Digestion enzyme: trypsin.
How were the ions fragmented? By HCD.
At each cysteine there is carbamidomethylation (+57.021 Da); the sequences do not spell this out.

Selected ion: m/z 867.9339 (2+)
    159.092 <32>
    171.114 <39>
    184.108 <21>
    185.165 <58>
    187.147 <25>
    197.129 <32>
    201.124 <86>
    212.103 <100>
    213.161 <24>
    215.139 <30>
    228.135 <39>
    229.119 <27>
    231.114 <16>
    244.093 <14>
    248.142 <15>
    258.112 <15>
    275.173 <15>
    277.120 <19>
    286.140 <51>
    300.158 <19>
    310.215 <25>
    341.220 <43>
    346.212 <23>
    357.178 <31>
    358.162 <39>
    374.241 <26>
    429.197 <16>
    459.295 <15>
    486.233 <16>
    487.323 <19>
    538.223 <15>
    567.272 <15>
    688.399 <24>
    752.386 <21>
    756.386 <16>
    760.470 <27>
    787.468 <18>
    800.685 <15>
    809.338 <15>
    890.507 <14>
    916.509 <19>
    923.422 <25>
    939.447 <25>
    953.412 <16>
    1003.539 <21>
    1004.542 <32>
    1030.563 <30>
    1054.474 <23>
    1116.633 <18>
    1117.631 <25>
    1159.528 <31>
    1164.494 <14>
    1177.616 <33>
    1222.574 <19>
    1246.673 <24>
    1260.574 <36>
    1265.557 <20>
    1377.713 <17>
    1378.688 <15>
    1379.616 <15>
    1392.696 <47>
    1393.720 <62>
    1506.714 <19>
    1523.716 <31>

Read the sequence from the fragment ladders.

The precursor at m/z 867.9339 with charge 2+ has a neutral mass of 1733.853 Da.

y-ion series, C-terminus onward, starting at 19.018 (water plus a proton):
y2 275.173: +256.155 = maybe K + Q; order not shown
y3 346.212: +71.039 = A
y4 459.295: +113.083 = L/I
y6 688.399: +229.104 = maybe Q + T; order not shown
y7 787.468: +99.069 = V
y8 916.509: +129.041 = E
y9 1030.563: +114.054 = N
y10 1177.616: +147.053 = F
y12 1377.713: +200.097 = maybe A + E, or L/I + S, or T + V; order not shown
From the end of the y ladder to the whole peptide (MH+): 357.15 = a gap of unknown composition

b series | from N-terminus | start H+ (1.007):
b2 229.119: +228.112 = maybe D + L/I, or E + V, or M + P; order not shown
b3 358.162: +129.043 = E
b4 429.197: +71.035 = A

The complement of y 1177.616 lies 129.05 from b 429.197: E

That gives <gap 228.112>EAEFNEV<gap 229.104>LA<gap 256.155>; these steps do not settle the rest. L = Leu or Ile.

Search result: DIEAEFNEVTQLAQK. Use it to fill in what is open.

DI accounts for the 228.112 gap (calc. 228.111).
TQ accounts for the 229.104 gap (calc. 229.106).
QK accounts for the 256.155 gap (calc. 256.154).
Whole peptide: calculated 1733.847 Da, measured 1733.853.

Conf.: confident
Assignments:
201.124 → a2
358.162 → b3
1177.616 → y10
1030.563 → y9
229.119 → b2
688.399 → y6
346.212 → y3
916.509 → y8
1506.714 → y13
787.468 → y7
1377.713 → y12
429.197 → b4
459.295 → y4
275.173 → y2